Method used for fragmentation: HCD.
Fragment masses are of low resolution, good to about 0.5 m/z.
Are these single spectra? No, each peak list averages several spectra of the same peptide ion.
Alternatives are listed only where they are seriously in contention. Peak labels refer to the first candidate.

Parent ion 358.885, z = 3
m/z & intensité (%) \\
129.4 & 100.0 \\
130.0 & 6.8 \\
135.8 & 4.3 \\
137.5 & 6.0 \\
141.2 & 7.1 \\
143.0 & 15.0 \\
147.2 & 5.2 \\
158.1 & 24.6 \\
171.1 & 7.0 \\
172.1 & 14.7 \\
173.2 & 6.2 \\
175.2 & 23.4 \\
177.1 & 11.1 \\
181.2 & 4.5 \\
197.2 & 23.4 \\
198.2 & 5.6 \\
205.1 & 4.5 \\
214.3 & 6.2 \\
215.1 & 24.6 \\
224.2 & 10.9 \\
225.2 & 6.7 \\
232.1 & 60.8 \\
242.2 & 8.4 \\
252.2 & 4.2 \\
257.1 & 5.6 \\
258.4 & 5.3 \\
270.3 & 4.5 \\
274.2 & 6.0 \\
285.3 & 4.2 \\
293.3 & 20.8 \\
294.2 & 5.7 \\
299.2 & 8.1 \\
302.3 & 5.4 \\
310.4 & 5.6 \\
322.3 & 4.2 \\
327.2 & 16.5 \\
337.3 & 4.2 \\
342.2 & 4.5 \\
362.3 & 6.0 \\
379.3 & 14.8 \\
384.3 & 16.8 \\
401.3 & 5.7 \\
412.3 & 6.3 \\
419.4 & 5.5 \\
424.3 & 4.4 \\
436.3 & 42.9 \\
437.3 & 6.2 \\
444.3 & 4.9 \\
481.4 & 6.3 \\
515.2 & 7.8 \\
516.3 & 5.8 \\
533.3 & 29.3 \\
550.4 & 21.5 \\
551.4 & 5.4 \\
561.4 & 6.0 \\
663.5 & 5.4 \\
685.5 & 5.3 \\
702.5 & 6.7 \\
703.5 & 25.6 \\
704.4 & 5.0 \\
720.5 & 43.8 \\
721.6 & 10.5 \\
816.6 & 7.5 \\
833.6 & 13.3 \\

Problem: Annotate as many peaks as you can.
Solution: 175.2 is y1, 232.1 is y2, 379.3 is y3, 436.3 is y4, 550.4 is y5, 663.5 is y6, 720.5 is y7, 833.6 is y8, 481.4 is y9^2, 242.2 is b2, 412.3 is b4, 158.1 is y1-17, 533.3 is y5-17, 224.2 is b2-18, 337.3 is b3-18, 384.3 is a4, 437.3 is y4 iso1, 551.4 is y5 iso1, 721.6 is y7 iso1

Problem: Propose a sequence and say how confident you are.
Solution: IKIGINGFGR - 0.90 or LKVAINGFGR - 0.10

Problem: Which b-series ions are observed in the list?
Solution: b2 and b4.

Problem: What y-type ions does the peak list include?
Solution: y1, y2, y3, y4, y5, y6, y7, y8 and y9.

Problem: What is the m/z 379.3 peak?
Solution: m/z 379.3 = y3; the last 3 residues (FGR), charge 1+.